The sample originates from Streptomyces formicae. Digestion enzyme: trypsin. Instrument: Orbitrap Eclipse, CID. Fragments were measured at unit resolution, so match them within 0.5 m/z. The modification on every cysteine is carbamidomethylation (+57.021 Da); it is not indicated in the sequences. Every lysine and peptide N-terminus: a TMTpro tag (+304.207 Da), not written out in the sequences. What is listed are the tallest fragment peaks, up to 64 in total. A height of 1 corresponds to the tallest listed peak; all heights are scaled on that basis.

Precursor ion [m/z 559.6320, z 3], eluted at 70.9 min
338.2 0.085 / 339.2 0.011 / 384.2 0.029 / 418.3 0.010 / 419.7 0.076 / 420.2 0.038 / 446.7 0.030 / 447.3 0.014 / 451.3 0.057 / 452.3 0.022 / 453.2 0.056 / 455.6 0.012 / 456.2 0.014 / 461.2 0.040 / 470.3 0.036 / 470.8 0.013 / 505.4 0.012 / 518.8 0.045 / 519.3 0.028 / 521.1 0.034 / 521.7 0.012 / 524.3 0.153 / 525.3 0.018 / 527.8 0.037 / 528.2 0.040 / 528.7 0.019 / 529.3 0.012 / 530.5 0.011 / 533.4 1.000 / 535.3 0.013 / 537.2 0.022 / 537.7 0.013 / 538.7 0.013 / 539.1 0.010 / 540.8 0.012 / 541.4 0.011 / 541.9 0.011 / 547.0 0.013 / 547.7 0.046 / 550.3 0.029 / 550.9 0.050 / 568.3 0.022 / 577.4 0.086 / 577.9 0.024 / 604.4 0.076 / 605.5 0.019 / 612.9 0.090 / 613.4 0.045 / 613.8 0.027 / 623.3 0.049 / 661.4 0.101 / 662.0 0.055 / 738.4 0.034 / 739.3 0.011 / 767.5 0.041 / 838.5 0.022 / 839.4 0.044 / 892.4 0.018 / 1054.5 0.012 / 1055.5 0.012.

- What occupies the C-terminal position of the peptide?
  R, arginine.

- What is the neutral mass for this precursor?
  (m/z − 1.00728) × 3 = 1675.874 Da.

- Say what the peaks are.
  y2 338.2, y3 453.2, y4 524.3, y5 623.3, y6 738.4, y7 839.4, y7++ 420.2, y9++ 537.2, b3 604.4, b4 767.5, b5 838.5, b6++ 470.3, b8++ 577.4, b9++ 612.9, b7-H2O++ 518.8, b8-H2O++ 568.3, b10-H2O++ 661.4, y4 iso1 525.3, b3 iso1 605.5, y6 iso1 739.3

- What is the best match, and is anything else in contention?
  1. VTVYATDVADYR	0.99

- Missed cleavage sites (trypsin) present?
  Missed sites: 0.